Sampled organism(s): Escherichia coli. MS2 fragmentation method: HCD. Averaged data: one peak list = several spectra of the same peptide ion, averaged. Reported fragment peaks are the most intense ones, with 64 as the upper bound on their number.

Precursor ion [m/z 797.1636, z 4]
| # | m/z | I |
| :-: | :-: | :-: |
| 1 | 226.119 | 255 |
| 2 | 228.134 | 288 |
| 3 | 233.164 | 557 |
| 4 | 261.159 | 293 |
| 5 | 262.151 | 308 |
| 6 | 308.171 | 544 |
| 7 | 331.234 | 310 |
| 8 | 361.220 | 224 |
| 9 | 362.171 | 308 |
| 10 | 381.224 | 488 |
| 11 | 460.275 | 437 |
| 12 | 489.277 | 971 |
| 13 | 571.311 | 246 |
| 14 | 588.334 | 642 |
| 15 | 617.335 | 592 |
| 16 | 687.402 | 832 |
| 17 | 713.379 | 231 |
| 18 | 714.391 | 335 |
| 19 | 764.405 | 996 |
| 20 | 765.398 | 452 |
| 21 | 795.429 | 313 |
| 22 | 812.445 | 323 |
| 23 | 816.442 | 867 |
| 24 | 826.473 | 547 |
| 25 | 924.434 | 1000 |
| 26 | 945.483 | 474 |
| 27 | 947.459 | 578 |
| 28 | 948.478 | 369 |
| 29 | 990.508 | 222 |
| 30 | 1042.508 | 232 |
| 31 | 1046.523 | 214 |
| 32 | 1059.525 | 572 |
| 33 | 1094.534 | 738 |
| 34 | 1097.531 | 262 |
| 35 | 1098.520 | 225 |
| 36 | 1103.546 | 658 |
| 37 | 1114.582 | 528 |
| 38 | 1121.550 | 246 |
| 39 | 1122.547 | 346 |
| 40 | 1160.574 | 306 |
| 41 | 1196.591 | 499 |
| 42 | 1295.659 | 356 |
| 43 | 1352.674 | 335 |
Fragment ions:
* 331.234 = y3 +LAK
* 460.275 = y4 +E
* 588.334 = y5 +Q
* 687.402 = y6 +V
* 816.442 = y7 +E
* 945.483 = y8 +E
* 1059.525 = y9 +N
* 1160.574 = y10 +T
* 228.134 = b2 +QV
* 713.379 = b6
* 812.445 = b7 +V
* 571.311 = y5-NH3
* 1042.508 = y9-NH3
* 795.429 = b7-NH3
* 948.478 = b16-NH3 2+
Candidates, best first:
- QVKIEDVPQEQRDIFSLTNEEVQELAK (90%)
PTMs: none
Elemental formula: C138H225N37O49
Intensity explained: 33%
Backbone bonds with an ion: 11 of 26
Protein: Phosphoenolpyruvate synthase (ppsA, P23538)
Residues: 278-304
Species: Escherichia coli
Order not fixed by the main ion series: Q1-V2, K3-D6, P8-L17, L25-K27